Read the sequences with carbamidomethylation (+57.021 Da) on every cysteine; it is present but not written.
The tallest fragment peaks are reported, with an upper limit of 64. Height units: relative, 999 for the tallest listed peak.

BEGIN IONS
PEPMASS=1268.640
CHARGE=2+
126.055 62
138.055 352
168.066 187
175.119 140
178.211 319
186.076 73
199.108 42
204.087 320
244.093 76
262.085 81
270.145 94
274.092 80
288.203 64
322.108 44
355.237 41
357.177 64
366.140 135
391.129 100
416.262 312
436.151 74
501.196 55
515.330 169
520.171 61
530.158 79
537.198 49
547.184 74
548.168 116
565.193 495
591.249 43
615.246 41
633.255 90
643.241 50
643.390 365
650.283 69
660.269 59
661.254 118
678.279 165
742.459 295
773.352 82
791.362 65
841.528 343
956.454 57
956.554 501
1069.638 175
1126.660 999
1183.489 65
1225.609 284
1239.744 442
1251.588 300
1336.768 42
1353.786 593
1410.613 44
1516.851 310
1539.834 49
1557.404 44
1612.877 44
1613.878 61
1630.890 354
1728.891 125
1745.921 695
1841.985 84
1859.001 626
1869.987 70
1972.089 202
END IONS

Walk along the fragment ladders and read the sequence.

The precursor has m/z 1268.640 and charge 2+, which gives a neutral mass of 2535.265 Da.

y fragments, read from the C-terminus, starting with one water and one proton (19.018):
y1 175.119: +156.101 = R
y2 288.203: +113.084 = L/I
y3 416.262: +128.059 = Q
y4 515.330: +99.068 = V
y5 643.390: +128.060 = Q
y6 742.459: +99.069 = V
y7 841.528: +99.069 = V
y8 956.554: +115.026 = D
y9 1069.638: +113.084 = L/I
y10 1126.660: +57.022 = G
y11 1239.744: +113.084 = L/I
y12 1353.786: +114.042 = N
y13 1516.851: +163.065 = Y
y14 1630.890: +114.039 = N
y15 1745.921: +115.031 = D
y16 1859.001: +113.080 = L/I
y17 1972.089: +113.088 = L/I
Intact peptide (MH+) less the final y ion: 564.18 = a gap, not read here

The b series goes from the N-terminus, and its starting value is a proton (1.007):
b(n) 322.108: +321.101 = a gap, not read here
b(n) 436.151: +114.043 = N
b(n) 565.193: +129.042 = E
b(n) 678.279: +113.086 = L/I
b(n) 791.362: +113.083 = L/I
b(n) 1183.489: +392.127 = a gap, not read here
b(n) 1410.613: +227.124 = possibly A + R, or L/I + N, or Q + V (order not shown)

Combined: <321.101>NELLDNYNLGLDVVQVQLR. These steps give only the mass of each gap. Any L could be I.

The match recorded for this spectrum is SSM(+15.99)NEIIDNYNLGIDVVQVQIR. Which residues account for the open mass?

SSM(+15.99) accounts for the 321.101 gap (calc. 321.099).
The whole peptide comes to 2535.264 Da, against 2535.265 measured.

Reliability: almost certain, 99%
Interpreted peaks: y1 = 175.119 | int. NE = 244.093 | int. M(+15.99)N = 262.085 | y2 = 288.203 | b3 = 322.108 | int. NEI = 357.177 | int. M(+15.99)NE = 391.129 | y3 = 416.262 | b4 = 436.151 | b5-64 = 501.196 | y4 = 515.330 | a5 = 537.198 | b5-18 = 547.184 | b5-17 = 548.168 | b5 = 565.193 | y5 = 643.390 | a6 = 650.283 | b6-18 = 660.269 | b6-17 = 661.254 | b6 = 678.279 | y6 = 742.459 | b7-18 = 773.352 | b7 = 791.362 | y7 = 841.528 | y8 = 956.554 | y9 = 1069.638 | y10 = 1126.660 | b10 = 1183.489 | y11 = 1239.744 | y12-17 = 1336.768 | y12 = 1353.786 | b12 = 1410.613 | y13 = 1516.851 | y14-18 = 1612.877 | y14-17 = 1613.878 | y14 = 1630.890 | y15-17 = 1728.891 | y15 = 1745.921 | y16-17 = 1841.985 | y16 = 1859.001 | y17 = 1972.089